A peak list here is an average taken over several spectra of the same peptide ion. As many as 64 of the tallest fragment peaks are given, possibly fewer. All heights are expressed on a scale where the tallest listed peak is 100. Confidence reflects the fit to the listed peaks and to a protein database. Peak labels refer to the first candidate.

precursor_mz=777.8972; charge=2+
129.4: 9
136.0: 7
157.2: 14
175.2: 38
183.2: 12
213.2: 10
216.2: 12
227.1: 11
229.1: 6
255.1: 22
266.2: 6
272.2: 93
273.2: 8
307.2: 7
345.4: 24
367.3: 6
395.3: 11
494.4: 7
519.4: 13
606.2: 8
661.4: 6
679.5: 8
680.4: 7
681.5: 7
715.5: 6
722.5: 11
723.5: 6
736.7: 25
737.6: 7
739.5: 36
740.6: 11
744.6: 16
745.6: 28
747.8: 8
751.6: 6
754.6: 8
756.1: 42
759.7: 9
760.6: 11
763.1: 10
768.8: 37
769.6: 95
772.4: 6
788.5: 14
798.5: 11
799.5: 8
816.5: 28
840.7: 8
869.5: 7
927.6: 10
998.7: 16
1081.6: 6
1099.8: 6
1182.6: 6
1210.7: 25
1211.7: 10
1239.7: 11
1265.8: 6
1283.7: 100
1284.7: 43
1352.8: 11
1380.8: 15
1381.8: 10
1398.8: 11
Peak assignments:
  175.2 y1
  345.4 y3
  739.5 y7
  840.7 y8
  927.6 y9
  998.7 y10
  1099.8 y11
  1283.7 y13
  1398.8 y14
  272.2 b2
  715.5 b7
  816.5 b8
  1210.7 b12
  1380.8 b14
  157.2 y1-H2O
  722.5 y7-NH3
  1265.8 y13-H2O
  255.1 b2-NH3
  798.5 b8-H2O
  788.5 a8
  1182.6 a12
  1352.8 a14
  768.8 parent-H2O++
  723.5 y7-NH3 isotope
  740.6 y7 isotope
  1211.7 b12 isotope
  1284.7 y13 isotope
Candidate peptides: {"RDPSTASTPPAEVAR": 0.99}
PTMs: none
Molecular formula: C64H107N21O24
Monoisotopic mass: 1553.7798 Da

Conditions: Taxonomy: Zea mays. Which fragmentation method? HCD. Fragment m/z values are accurate only to about 0.5.